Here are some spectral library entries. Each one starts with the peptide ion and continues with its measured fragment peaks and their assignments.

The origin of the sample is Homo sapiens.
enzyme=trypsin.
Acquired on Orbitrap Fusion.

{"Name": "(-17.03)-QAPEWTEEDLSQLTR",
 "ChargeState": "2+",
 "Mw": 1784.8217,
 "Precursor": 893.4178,
 "msms": [[159.092, 23, "W immonium"], [164.133, 6], [173.458, 10], [173.470, 100], [175.119, 14, "y1"], [189.558, 5], [199.108, 13, "int. PE-CO"], [227.103, 33, "int. PE"], [256.986, 6], [259.140, 6, "y2-NH3"], [276.167, 14, "y2"], [280.131, 11, "b3"], [389.254, 8, "y3"], [409.174, 18, "b4"], [413.184, 18, "int. PEW"], [482.257, 6], [482.347, 13], [517.317, 9, "y4"], [567.251, 9], [595.259, 12, "b5"], [596.255, 9], [604.346, 25, "y5"], [629.323, 7], [717.432, 13, "y6"], [793.885, 10, "y13-NH3²⁺"], [832.452, 18, "y7"], [869.379, 6], [961.497, 24, "y8"], [1073.525, 6, "y9-NH3"], [1090.547, 29, "y9"], [1134.550, 9], [1191.593, 39, "y10"], [1193.615, 12], [1796.971, 7]]}
Assignment confidence: 99%

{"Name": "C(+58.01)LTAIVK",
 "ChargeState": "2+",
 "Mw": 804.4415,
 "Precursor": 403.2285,
 "msms": [[110.071, 17], [120.081, 21], [123.117, 7], [129.102, 30, "y1-H2O"], [130.086, 17, "y1-NH3"], [134.027, 24, "a1"], [136.076, 9], [143.117, 5], [145.098, 7, "int. TA-CO"], [147.113, 37, "y1"], [158.093, 7], [159.092, 6], [173.092, 14, "int. TA"], [173.493, 62], [173.504, 7], [175.119, 17], [185.165, 5, "int. IV-CO"], [202.090, 7], [213.161, 7, "int. IV"], [215.138, 6, "int. LT"], [229.100, 19], [241.156, 5], [246.182, 41, "y2"], [247.112, 100, "a2"], [265.122, 8], [268.168, 7, "int. LTA-H2O"], [286.177, 30, "int. LTA"], [288.202, 8], [331.167, 27], [340.132, 6], [358.145, 8, "b3-H2O"], [359.266, 11, "y3"], [362.194, 5], [374.243, 7], [385.249, 7], [430.306, 14, "y4"], [481.268, 6], [481.352, 6], [481.420, 5], [531.353, 41, "y5"]]}
Assignment confidence: 99%